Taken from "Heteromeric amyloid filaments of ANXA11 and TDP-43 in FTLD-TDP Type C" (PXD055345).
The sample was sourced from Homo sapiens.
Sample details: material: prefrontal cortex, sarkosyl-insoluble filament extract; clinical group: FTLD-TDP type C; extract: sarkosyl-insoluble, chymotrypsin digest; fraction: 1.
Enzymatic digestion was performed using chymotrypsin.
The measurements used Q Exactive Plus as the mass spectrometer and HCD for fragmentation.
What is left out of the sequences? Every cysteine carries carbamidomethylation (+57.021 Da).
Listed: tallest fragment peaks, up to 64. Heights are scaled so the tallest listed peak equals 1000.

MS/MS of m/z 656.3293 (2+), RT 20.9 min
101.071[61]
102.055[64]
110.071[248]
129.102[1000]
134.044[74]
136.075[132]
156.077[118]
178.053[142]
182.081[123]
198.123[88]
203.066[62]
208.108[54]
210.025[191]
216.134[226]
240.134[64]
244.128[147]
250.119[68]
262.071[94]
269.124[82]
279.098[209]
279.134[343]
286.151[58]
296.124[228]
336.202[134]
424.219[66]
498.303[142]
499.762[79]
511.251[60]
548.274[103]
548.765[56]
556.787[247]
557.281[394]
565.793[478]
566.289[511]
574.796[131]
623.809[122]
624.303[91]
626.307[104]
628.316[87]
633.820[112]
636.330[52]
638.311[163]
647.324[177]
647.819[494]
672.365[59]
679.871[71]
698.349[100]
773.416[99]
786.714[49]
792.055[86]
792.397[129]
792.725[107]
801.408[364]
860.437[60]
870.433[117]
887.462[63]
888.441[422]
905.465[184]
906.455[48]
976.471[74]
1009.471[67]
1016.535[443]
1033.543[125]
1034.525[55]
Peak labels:
precursor-NH3^2	647.82
b10^2	565.79
b9	1016.54
b8	888.44
b10-NH3^2	557.28
b7	801.41
b10-H2O^2	556.79
y2	296.12
int SK	216.13
y2-NH3	279.10
precursor-H2O^2	647.32
b4	498.30
immonium Y	136.08
y1	182.08
b8-H2O	870.43
a7	773.42
int SK-H2O	198.12
b2-NH3	269.12
b9-H2O^2	499.76
y3	424.22
a1	102.06
y4	511.25
b6	672.37
b2	286.15
Call: ERLVSSESKNY (99%)
Theoretical neutral mass: 1310.6466 Da; Bond coverage: 7 of 10; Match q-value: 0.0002; Protein: Wolframin (WFS1, O76024); Organism: Homo sapiens; Residues whose order the peaks leave open: E1-R2, L3-V4